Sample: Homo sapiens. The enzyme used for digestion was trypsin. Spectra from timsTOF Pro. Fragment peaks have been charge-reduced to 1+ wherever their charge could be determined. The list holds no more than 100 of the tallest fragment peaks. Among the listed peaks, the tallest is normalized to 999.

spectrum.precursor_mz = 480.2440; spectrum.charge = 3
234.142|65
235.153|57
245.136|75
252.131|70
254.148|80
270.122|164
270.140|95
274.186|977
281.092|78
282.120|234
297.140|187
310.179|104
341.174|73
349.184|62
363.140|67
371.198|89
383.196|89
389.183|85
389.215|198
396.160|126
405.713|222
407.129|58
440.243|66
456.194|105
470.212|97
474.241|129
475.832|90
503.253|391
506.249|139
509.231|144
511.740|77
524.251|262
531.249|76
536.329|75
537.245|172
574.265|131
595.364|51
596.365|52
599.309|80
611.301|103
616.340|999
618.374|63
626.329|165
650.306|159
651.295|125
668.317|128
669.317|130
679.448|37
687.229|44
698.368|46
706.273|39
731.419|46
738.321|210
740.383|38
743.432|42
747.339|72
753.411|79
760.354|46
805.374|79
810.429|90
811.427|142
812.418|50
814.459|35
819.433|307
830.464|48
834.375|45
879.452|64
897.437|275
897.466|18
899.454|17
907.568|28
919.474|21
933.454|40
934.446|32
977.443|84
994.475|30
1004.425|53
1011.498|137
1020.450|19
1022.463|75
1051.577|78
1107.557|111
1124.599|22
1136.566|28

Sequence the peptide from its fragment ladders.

The precursor has m/z 480.2440 and charge 3+, which gives a neutral mass of 1437.710 Da.

Take water plus a proton (19.018) as the start and read the y series from the C-terminus:
y2 274.186: +255.168 = tentatively R + V, order unknown
y3 389.215: +115.029 = D
y4 503.253: +114.038 = N
y5 616.340: +113.087 = L/I
y6 753.411: +137.071 = H
y7 810.429: +57.018 = G
y8 897.466: +87.037 = S
y9 1011.498: +114.032 = N
y10 1124.599: +113.101 = L/I
Taking the last y ion from MH+ leaves 314.12 = tentatively Q + W, order unknown

Combined: [314.12 Da]LNSGHLND[255.168 Da]. These steps give only the mass of each gap. Read L as L or I.

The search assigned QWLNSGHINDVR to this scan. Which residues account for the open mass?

314.12 = QW (calculated 314.138)
255.168 = VR (calculated 255.170)
The whole peptide comes to 1437.711 Da, against 1437.710 measured.

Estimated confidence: high, 99%
Peak identities: 274.19 = y2, 389.22 = y3, 503.25 = y4, 252.13 = y4^2, 616.34 = y5, 753.41 = y6, 810.43 = y7, 405.71 = y7^2, 897.47 = y8, 1011.50 = y9, 506.25 = y9^2, 1124.60 = y10, 371.20 = y3-H2O, 599.31 = y5-NH3, 879.45 = y8-H2O, 994.48 = y9-NH3, 1107.56 = y10-NH3, 297.14 = b2-H2O, 524.25 = b4-H2O, 611.30 = b5-H2O, 668.32 = b6-H2O, 805.37 = b7-H2O, 574.27 = b10-H2O^2, 474.24 = p-H2O^3, 282.12 = internal SGH, 396.16 = internal NSGH